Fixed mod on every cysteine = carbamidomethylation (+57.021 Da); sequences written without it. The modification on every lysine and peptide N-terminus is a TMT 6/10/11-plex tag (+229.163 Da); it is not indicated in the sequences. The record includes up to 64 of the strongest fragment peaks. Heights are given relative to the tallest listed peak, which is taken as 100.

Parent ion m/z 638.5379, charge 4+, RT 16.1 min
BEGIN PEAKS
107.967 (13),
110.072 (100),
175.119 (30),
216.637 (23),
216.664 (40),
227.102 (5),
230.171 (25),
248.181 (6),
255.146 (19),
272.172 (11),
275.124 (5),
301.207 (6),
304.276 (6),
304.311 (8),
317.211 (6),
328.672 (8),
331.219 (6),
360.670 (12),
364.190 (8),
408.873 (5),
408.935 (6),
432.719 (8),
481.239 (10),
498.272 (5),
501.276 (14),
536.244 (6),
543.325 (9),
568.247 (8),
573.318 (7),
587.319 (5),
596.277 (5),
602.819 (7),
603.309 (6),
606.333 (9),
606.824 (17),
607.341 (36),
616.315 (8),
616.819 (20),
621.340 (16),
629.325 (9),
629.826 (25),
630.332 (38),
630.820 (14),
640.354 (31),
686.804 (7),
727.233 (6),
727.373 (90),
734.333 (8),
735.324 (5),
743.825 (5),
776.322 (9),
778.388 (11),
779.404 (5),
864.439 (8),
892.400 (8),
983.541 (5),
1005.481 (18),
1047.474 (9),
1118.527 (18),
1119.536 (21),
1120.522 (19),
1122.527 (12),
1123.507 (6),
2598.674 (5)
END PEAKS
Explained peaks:
175.119 y1 +R
501.276 y4 +TPQ
727.373 y6 +PE
364.190 y6(2+)
864.439 y7 +H
432.719 y7(2+)
568.247 b7(2+)
110.072 Imm-H
230.171 cleaved tag
Proposed peptides: {"M[Oxidation]M[Oxidation]SHCNLWDNHHPETPQR": 0.85, "M[Oxidation]M[Oxidation]SHCNLWDNHHPETQPR": 0.05}
The peaks leave doubt about the order of one residue pair.
Modified residues: oxidation on M1 and oxidation on M2; Chemical formula: C103[13C]4H160N33[15N]O33S3; Mass error: +2.8 ppm; Matched intensity: 31%; Protein match: Protein deacetylase HDAC6 (Hdac6, A0A8I6GM68); Protein's organism: Rattus norvegicus; Order not fixed by the main ion series: M1-L7, W8-H11, P13-E14, T15-Q17

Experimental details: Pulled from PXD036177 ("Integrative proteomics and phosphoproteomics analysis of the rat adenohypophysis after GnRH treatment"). Organism(s): Rattus norvegicus. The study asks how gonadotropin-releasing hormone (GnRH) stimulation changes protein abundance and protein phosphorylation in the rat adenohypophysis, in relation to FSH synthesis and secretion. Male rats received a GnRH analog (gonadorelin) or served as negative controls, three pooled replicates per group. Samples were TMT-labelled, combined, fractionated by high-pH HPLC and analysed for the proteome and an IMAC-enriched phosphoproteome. The sample: material: adenohypophysis; multiplexed conditions: negative control and GnRH (gonadorelin) treated. The digest was prepared with trypsin. MS/MS on Q Exactive HF, fragmentation by HCD.